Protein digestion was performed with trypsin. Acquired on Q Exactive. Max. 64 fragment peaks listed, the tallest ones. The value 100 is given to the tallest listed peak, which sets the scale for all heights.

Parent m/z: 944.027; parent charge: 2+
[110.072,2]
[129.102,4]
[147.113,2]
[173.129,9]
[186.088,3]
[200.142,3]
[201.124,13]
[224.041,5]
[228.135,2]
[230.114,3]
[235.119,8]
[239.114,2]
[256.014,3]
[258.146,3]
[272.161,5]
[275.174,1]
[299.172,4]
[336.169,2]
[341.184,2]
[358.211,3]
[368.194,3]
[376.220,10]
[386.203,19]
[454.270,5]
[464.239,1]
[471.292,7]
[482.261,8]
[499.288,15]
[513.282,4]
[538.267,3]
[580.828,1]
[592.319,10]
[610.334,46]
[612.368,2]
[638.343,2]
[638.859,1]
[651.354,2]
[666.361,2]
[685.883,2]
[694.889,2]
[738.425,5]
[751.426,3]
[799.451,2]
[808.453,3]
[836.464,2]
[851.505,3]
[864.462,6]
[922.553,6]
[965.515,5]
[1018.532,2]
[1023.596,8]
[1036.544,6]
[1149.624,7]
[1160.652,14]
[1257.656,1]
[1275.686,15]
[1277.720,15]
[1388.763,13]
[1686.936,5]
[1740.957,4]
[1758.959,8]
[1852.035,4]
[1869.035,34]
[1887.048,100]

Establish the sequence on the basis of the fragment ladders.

Precursor neutral mass is 1886.039 Da (m/z 944.027, charge state 2+).

y series, read from the C-terminus, beginning at water plus a proton (19.018):
y1 147.113: +128.095 = K
y2 275.174: +128.061 = Q
y3 376.220: +101.046 = T
y4 513.282: +137.062 = H
y5 610.334: +97.052 = P
y6 738.425: +128.091 = K
y7 851.505: +113.080 = L/I
y8 922.553: +71.048 = A
y9 1023.596: +101.043 = T
y10 1160.652: +137.056 = H
y11 1275.686: +115.034 = D
y12 1388.763: +113.077 = L/I
y 1686.936: +298.173 = an unassigned stretch
Subtract the last y ion from the whole peptide (MH+): 200.11 = a gap that may be L/I + S, or T + V (this step gives no order)

The b series is read from the N-terminus and starts from a proton (1.007):
b2 201.124: +200.117 = a gap that may be L/I + S, or T + V (this step gives no order)
b3 272.161: +71.037 = A
b4 386.203: +114.042 = N
b5 499.288: +113.085 = L/I
b6 612.368: +113.080 = L/I
b8 864.462: +252.094 = a gap that may be D + H (this step gives no order)
b9 965.515: +101.053 = T
b10 1036.544: +71.029 = A
b11 1149.624: +113.080 = L/I
b12 1277.720: +128.096 = K
b 1740.957: +463.237 = an unassigned stretch
End of the b ladder to MH+ - H2O: 128.08 = K

Result: <gap 200.117>ANLLDHTALKPHTQK, incomplete where a mass is shown. L = Leu or Ile.

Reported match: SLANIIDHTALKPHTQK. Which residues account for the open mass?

SL accounts for the 200.117 gap (calc. 200.116).
Peptide mass: 1886.037 Da (calculated).

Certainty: 0.99
Fragment annotation:
mz,ion
147.113,y1
275.174,y2
376.220,y3
513.282,y4
610.334,y5
738.425,y6
851.505,y7
922.553,y8
1023.596,y9
1160.652,y10
580.828,y10²⁺
1275.686,y11
638.343,y11²⁺
1388.763,y12
694.889,y12²⁺
751.426,y13²⁺
808.453,y14²⁺
1686.936,y15
201.124,b2
272.161,b3
386.203,b4
499.288,b5
612.368,b6
864.462,b8
965.515,b9
1036.544,b10
1149.624,b11
1277.720,b12
1740.957,b16
129.102,y1-H2O
258.146,y2-NH3
358.211,y3-H2O
592.319,y5-H2O
1257.656,y11-H2O
685.883,y12-H2O²⁺
799.451,y14-H2O²⁺
368.194,b4-H2O
482.261,b5-NH3
1018.532,b10-H2O
173.129,a2
471.292,a5
836.464,a8
1887.048,precursor
186.088,internal AN
200.142,internal NI-CO
228.135,internal NI
230.114,internal TQ
235.119,internal PH
239.114,internal HT
299.172,internal LAN
336.169,internal PHT
110.072,imm. H